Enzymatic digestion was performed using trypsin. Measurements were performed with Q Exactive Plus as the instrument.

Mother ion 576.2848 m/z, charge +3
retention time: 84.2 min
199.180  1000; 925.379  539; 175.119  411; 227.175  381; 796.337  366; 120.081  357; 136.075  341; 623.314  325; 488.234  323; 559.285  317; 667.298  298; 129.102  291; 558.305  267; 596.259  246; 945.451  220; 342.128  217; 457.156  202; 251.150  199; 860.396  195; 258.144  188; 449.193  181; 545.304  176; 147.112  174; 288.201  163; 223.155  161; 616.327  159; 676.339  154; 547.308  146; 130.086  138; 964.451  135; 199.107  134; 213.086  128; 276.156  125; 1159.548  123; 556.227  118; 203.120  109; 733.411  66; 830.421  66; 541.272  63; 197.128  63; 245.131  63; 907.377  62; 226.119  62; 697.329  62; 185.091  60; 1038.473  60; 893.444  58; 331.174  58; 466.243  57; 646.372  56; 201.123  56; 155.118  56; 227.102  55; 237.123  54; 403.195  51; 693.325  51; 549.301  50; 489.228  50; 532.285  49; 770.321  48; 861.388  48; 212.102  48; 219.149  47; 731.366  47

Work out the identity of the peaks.
y1 = 147.112, y2 = 276.156, y4 = 488.234, y5 = 616.327, y7 = 830.421, y8 = 945.451, y10 = 1159.548, y12^2 = 693.325, b2 = 227.175, y1-H2O = 129.102, y1-NH3 = 130.086, y2-H2O = 258.144, a2 = 199.180, internal DPE = 342.128, internal DPED = 457.156, internal PEDVD = 556.227

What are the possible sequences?
#1 LLDPEDVDVDKPDEK: near certain

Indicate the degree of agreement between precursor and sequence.
m/z calculated: 576.2842. Resulting error: +1.0 ppm.

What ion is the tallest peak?
m/z 199.180 is due to a2, that is, the first 2 residues (LL), charge 1+, minus CO.

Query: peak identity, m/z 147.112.
The annotation at m/z 147.112 is y1, which stands for the last residue (K), charge 1+.

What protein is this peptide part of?
Nesprin-1 (Syne1, Q6ZWR6), residues 255 to 269.